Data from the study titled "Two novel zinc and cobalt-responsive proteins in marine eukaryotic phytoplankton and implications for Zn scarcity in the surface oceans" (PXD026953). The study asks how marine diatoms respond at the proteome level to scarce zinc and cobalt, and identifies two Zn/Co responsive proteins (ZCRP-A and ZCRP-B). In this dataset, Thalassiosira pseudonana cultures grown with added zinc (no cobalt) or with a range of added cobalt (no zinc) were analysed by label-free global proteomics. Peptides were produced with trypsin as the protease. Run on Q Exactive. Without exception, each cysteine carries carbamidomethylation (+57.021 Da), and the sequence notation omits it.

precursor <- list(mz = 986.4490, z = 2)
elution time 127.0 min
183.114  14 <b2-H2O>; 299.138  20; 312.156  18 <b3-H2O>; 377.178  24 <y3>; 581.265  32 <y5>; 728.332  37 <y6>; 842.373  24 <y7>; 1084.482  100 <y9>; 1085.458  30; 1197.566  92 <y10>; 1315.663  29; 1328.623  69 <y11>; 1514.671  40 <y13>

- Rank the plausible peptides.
  VTEQGEMINQNFGFSDR
How sure: 0.99
Also possible: n/a

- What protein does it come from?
  phosphoenolpyruvate carboxylase (PEPC2, W8VLS4, Thalassiosira pseudonana), residues 764 to 780 (other genes whose proteins hold it: 1).

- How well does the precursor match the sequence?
  Since the calculated m/z is 986.4469, the error works out to +2.1 ppm.

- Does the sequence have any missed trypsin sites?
  No site was missed.

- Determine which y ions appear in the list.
  y3, y5, y6, y7, y9, y10, y11 and y13.